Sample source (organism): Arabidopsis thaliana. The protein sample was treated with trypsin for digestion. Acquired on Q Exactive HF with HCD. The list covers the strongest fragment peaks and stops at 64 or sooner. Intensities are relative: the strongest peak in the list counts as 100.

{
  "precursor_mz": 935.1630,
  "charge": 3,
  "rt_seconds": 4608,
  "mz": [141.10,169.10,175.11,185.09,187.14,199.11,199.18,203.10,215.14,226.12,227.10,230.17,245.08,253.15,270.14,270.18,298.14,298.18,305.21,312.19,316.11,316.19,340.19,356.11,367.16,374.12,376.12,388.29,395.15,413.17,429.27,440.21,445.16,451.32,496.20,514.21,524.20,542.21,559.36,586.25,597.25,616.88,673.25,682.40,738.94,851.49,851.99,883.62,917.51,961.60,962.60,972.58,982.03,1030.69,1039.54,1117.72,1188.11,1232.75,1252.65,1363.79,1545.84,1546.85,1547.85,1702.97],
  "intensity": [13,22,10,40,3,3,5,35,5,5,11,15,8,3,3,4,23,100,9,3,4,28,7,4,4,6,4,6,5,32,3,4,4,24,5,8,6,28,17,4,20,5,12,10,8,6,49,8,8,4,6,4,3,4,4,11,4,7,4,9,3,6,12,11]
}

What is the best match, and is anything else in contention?
TTILPAEDEMPEIMDSFK[TMTpro]K[TMTpro]
Estimated confidence: confident

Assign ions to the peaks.
* 451.32 = y1
* 883.62 = y2
* 1030.69 = y3
* 1117.72 = y4
* 559.36 = y4 2+
* 1232.75 = y5
* 616.88 = y5 2+
* 1363.79 = y6
* 682.40 = y6 2+
* 738.94 = y7 2+
* 1702.97 = y9
* 851.99 = y9 2+
* 917.51 = y10 2+
* 982.03 = y11 2+
* 1039.54 = y12 2+
* 1188.11 = y15 2+
* 203.10 = b2
* 316.19 = b3
* 429.27 = b4
* 185.09 = b2-H2O
* 298.18 = b3-H2O
* 175.11 = a2
* 141.10 = internal-PA-CO
* 169.10 = internal-PA
* 187.14 = internal-TI-CO
* 199.11 = internal-PE-CO
* 215.14 = internal-TI
* 227.10 = internal-PE
* 245.08 = internal-ED
* 298.14 = internal-PAE
* 316.11 = internal-AED
* 340.19 = internal-PEI
* 356.11 = internal-EDE-H2O
* 374.12 = internal-EDE
* 376.12 = internal-DEM
* 413.17 = internal-PAED
* 445.16 = internal-AEDE
* 542.21 = internal-PAEDE
* 586.25 = internal-PEIMD
* 673.25 = internal-PAEDEM
* 305.21 = whole tag

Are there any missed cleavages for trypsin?
The peptide has 1, after K18.

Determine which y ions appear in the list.
y1, y2, y3, y4, y5, y6, y7, y9, y10, y11, y12 and y15.

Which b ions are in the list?
b2, b3 and b4.